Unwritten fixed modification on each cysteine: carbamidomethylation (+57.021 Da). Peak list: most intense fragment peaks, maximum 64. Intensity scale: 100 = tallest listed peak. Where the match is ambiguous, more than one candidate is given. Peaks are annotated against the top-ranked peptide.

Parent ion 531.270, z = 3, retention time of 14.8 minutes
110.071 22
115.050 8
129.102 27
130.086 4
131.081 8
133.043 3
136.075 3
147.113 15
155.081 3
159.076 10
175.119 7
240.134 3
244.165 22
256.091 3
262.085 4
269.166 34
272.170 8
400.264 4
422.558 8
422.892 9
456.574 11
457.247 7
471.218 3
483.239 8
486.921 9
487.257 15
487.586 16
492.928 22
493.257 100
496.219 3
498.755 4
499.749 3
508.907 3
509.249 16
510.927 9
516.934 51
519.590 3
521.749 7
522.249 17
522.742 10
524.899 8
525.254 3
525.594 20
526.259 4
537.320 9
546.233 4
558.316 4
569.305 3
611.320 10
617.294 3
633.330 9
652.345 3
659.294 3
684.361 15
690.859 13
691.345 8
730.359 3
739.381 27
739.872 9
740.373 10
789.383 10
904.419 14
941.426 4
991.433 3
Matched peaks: 175.119 = y1+ +R, 272.170 = y2+ +P, 400.264 = y3+ +K, 537.320 = y4+ +H, 269.166 = y4++, 652.345 = y5+ +D, 633.330 = y10++, 422.558 = y10+++, 690.859 = y11++ +D, 739.381 = y12++ +P, 115.050 = b1+ +(carb)-A, 730.359 = y12-H2O++, 525.254 = precursor-H2O+++, 525.594 = precursor-NH3+++, 110.071 = H immonium, 422.892 = y10+++ M+1
Best hit: (carb)-APDNRETLDHKPR (0.99)
Mods: carbamylation on the N-terminus
Molecular formula: C65H106N24O23
Matched intensity: 26%
Backbone bonds with an ion: 8 of 12
Protein match: Dolichyl-diphosphooligosaccharide--protein glycosyltransferase subunit STT3B (STT3B, Q8TCJ2)
Position in protein: 774-786
Residues whose order the peaks leave open: N4-L8

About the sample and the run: Organism of origin: Homo sapiens. Experimental condition: strain: U2OS; treatment: untreated; time: 0 h; extract: His10-SUMO-2 conjugate purification (denaturing). Cleaved with trypsin. Fragmented by HCD.